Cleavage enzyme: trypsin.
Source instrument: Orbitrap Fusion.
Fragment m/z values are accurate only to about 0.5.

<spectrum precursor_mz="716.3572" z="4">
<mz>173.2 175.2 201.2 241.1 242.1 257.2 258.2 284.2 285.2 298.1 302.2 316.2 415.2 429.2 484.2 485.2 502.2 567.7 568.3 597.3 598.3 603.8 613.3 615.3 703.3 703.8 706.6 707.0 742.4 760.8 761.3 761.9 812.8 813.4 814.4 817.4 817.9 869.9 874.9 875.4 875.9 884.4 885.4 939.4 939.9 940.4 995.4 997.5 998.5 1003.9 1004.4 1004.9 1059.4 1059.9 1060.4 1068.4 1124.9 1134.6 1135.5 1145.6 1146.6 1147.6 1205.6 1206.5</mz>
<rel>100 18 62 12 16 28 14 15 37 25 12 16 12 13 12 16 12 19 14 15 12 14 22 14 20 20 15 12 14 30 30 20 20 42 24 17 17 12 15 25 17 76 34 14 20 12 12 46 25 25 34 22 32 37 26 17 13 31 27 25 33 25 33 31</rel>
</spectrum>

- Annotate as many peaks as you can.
  y1 +R at 175.2; y5 at 613.3; y6 +E at 742.4; y7 +A at 813.4; y8 +A at 884.4; y9 +L at 997.5; y10 +H at 1134.6; y10++ at 567.7; y11 +A at 1205.6; y13++ +TV at 703.8; y14++ +D at 760.8; y15++ +I at 817.9; y16++ +D at 875.4; y17++ +E at 939.4; y18++ +E at 1004.4; y19++ +Q at 1068.4; b2 +SL at 201.2; b4 +VD at 415.2; b5 +S at 502.2; b6 +L at 615.3; b5-H2O at 484.2; b6-H2O at 597.3; a2 at 173.2; y7 iso1 at 814.4; y8 iso1 at 885.4; y9 iso1 at 998.5; y10 iso1 at 1135.5; y11 iso1 at 1206.5

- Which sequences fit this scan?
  {"SLVDSLLQEEDIDTVAHLAAESHVDR": "very strong"}

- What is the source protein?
  dTDP-glucose 4,6-dehydratase (Tery_0957, Q117H8), residues 66 to 91.